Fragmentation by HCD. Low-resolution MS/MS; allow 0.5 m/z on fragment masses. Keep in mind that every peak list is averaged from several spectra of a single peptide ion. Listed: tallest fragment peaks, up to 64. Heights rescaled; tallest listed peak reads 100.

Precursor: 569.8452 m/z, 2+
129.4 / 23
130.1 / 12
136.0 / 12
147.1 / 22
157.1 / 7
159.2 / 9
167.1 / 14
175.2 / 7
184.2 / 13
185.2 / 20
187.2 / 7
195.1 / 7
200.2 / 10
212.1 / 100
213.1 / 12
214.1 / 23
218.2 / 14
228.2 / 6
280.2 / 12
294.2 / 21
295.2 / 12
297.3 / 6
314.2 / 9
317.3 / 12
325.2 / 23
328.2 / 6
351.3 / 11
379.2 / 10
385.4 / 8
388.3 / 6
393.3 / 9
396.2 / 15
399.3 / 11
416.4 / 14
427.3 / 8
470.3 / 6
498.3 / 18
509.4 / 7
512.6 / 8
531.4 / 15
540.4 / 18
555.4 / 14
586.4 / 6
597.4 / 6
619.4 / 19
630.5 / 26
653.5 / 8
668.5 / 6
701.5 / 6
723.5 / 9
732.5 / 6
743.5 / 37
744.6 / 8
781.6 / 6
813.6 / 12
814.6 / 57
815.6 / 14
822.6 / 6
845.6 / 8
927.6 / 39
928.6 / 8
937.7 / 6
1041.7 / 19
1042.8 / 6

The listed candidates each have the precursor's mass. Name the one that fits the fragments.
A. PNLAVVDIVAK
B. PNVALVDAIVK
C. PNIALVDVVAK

C, PNIALVDVVAK. How many b and y ions does each candidate match? 11 for A, 5 for B and 16 for C.

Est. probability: 99%
Assignments: 130.1 (y1-NH3), 147.1 (y1), 184.2 (a2), 195.1 (b2-NH3), 200.2 (y2-H2O), 212.1 (b2), 218.2 (y2), 297.3 (a3), 317.3 (y3), 325.2 (b3), 379.2 (b4-NH3), 396.2 (b4), 399.3 (y4-NH3), 416.4 (y4), 509.4 (b5), 531.4 (y5), 630.5 (y6), 723.5 (b7), 743.5 (y7), 744.6 (y7+i), 814.6 (y8), 815.6 (y8+i), 822.6 (b8), 927.6 (y9), 928.6 (y9+i), 1041.7 (y10), 1042.8 (y10+i)